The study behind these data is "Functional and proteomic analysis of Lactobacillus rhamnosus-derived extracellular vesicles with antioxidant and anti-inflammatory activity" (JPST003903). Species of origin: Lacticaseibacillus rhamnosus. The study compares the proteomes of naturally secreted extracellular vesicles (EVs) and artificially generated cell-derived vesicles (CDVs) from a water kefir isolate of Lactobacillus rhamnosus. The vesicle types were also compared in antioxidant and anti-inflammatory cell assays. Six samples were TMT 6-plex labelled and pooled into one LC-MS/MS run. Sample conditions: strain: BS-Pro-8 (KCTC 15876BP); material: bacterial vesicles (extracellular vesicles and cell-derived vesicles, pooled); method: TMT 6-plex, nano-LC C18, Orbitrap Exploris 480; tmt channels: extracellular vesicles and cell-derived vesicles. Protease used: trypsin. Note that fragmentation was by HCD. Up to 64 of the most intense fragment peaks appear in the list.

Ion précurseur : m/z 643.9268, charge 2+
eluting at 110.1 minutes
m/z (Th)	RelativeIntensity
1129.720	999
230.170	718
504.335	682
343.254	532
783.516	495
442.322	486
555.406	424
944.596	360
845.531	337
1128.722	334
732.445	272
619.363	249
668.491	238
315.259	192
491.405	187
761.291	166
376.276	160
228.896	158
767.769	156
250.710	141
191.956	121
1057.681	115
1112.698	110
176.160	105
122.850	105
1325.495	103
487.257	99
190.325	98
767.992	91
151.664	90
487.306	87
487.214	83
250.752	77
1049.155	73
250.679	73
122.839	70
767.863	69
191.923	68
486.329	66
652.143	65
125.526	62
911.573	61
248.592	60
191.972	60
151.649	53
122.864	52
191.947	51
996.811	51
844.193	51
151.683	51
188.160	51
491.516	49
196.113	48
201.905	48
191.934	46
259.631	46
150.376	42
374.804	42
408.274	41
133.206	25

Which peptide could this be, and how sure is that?
[+229.1629]-LVLIDQK[+229.1629] [99%]

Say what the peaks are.
230.170  whole tag
315.259  a1+
343.254  b1+
376.276  y1+
442.322  b2+
487.306  y2-NH3+
504.335  y2+
555.406  b3+
619.363  y3+
668.491  b4+
732.445  y4+
783.516  b5+
845.531  y5+
911.573  b6+
944.596  y6+

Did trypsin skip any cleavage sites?
None.

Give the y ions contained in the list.
y1, y2, y3, y4, y5 and y6.

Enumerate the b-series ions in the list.
b1, b2, b3, b4, b5 and b6.

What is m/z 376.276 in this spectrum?
The peak at m/z 376.276 comes from y1+, that is, the last residue (K), charge 1+.